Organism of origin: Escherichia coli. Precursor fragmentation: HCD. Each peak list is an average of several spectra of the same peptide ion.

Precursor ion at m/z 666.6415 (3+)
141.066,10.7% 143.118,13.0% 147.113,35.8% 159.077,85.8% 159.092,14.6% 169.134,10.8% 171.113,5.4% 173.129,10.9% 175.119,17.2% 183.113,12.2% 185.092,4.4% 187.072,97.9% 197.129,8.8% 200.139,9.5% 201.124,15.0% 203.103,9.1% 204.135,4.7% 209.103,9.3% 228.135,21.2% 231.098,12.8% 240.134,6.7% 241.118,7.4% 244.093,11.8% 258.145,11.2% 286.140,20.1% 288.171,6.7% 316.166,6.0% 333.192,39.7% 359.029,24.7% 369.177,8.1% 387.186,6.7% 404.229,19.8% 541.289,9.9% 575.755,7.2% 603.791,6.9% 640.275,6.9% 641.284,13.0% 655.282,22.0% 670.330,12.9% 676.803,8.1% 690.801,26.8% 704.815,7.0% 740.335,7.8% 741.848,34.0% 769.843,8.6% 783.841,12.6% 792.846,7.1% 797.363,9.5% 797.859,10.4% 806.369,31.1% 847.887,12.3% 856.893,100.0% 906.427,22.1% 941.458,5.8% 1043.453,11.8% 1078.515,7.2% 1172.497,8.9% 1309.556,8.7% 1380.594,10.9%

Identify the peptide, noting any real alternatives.
DAVTEFEQHRDEHAWK [firm]

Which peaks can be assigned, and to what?
internal AV-CO 143.118
y1 147.113
a2 159.077
imm. W 159.092
internal AV 171.113
internal VT-CO 173.129
internal VT-H2O 183.113
b2 187.072
internal VT 201.124
internal TE-CO 203.103
internal HA 209.103
internal TE 231.098
a3 258.145
b3 286.140
y2-NH3 316.166
y2 333.192
b4-H2O 369.177
b4 387.186
y3 404.229
y4 541.289
y9++ 603.791
y5 670.330
y11++ 741.848
y12-H2O++ 797.363
y12-H2O++ 13C 797.859
y12++ 806.369
y13-H2O++ 847.887
y13++ 856.893
y14++ 906.427
y7 941.458
y8 1078.515